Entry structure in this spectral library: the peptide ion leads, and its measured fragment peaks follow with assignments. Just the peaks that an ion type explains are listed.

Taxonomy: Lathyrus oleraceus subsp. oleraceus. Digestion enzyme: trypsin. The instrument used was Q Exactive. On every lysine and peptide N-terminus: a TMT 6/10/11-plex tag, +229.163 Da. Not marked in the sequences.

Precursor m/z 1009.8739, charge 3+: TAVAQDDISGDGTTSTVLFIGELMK
120.081 106 "imm. F", 159.076 36 "int GT",
173.128 36 "int IS-CO", 187.071 32 "int GE",
201.123 83 "int IS", 230.170 466 "tag ion",
233.165 91 "int LF-CO", 244.093 32 "int QD",
260.088 36 "int SGD", 261.159 64 "int LF",
300.156 75 "int IGE", 317.109 40 "int SGDG",
331.218 77 "b1", 376.275 517 "y1",
402.255 256 "b2", 430.157 39 "int AQDD",
473.328 50 "a3", 501.323 480 "b3",
507.316 443 "y2", 544.366 52 "a4",
572.361 241 "b4", 620.400 267 "y3",
700.418 207 "b5", 749.442 115 "y4",
797.433 37 "b6-H2O", 806.464 596 "y5",
815.447 216 "b6", 912.468 39 "b7-H2O",
913.448 48 "b7-NH3", 919.550 169 "y6",
930.473 1000 "b7", 1043.557 649 "b8",
1066.617 135 "y7", 1112.575 82 "b9-H2O",
1130.589 260 "b9", 1179.707 149 "y8",
1187.618 84 "b10", 1302.640 145 "b11",
1359.657 115 "b12", 1543.746 272 "b14-H2O"
Confidence in the match: 0.99